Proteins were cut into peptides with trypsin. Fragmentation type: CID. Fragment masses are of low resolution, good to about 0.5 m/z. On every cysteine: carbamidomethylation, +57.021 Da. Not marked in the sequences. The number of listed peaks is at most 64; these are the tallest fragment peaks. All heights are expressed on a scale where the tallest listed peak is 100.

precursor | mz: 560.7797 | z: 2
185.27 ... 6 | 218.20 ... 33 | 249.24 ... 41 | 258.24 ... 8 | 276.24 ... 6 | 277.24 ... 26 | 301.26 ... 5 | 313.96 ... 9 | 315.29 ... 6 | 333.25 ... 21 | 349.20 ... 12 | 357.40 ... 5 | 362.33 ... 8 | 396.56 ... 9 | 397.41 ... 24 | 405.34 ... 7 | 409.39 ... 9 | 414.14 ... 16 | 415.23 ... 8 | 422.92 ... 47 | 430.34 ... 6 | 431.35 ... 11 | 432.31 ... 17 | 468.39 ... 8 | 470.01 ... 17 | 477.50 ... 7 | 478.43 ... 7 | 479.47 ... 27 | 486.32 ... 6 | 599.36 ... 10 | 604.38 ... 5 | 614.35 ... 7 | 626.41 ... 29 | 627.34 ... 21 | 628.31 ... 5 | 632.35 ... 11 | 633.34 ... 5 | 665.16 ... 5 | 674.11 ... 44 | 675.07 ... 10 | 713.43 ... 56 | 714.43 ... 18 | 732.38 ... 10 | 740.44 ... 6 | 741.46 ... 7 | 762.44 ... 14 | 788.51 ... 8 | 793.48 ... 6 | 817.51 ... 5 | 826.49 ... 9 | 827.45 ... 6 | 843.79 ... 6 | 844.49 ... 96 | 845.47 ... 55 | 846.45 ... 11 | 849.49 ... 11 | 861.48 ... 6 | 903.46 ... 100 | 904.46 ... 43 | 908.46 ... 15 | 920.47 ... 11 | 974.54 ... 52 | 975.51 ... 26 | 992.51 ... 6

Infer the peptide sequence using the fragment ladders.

For the precursor at m/z 560.7797 in charge state 2+, the neutral mass is 1119.545 Da.

y-ion ladder, read starting at the C-terminus, from H2O plus a proton (19.018):
y2 218.20: +199.18 = a gap that may be A + K/Q (this step gives no order)
y3 333.25: +115.05 = D
y4 432.31: +99.06 = V
y6 626.41: +194.10 = a gap that may be G + H, or P + P (this step gives no order)
y7 713.43: +87.02 = S
y8 844.49: +131.06 = M
Interval from the last y ion to the full peptide (MH+): 276.06 = a gap that may be E + F, or E + M(+15.99), or L/I + Y (this step gives no order)

b ladder (N-terminus first), start = proton (1.007):
b2 277.24: +276.23 = a gap that may be E + F, or E + M(+15.99), or L/I + Y (this step gives no order)
b ion 632.35: +355.11 = an unassigned stretch
b ion 788.51: +156.16 = a gap that may be R, or G + V (this step gives no order)
b ion 903.46: +114.95 = D
b ion 974.54: +71.08 = A
The gap from the last b ion to the whole peptide (MH+, less water) is 128.00, which corresponds to K/Q

Given the precursor mass, the b ion at 632.35 and the y ion at 626.41 break bonds that are 137.20 apart: H
Given the precursor mass, the b ion at 632.35 and the y ion at 432.31 break bonds that are 56.90 apart: G

That gives [276.23]MSHGVDA(K/Q); these steps do not settle the rest.

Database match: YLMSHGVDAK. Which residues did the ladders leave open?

YL weighs 276.147, for the gap of 276.23.
Its calculated mass is 1119.538 Da, and the precursor gives 1119.545.

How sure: 0.90
What each peak is: b(8) = 903.46, y(8) = 844.49, y(7) = 713.43, y(8)+i = 845.47, b(9) = 974.54, y(8)^2 = 422.92, b(8)+i = 904.46, a(2) = 249.24, y(2) = 218.20, y(6) = 626.41, y(9)^2 = 479.47, b(2) = 277.24, b(9)+i = 975.51, y(3) = 333.25, y(7)+i = 714.43, y(4) = 432.31, b(5) = 632.35, y(6)^2 = 313.96, y(8)-18 = 826.49, b(7) = 788.51, b(5)-18 = 614.35, y(3)-18 = 315.29, a(5) = 604.38, b(5)+i = 633.34, y(7)^2 = 357.40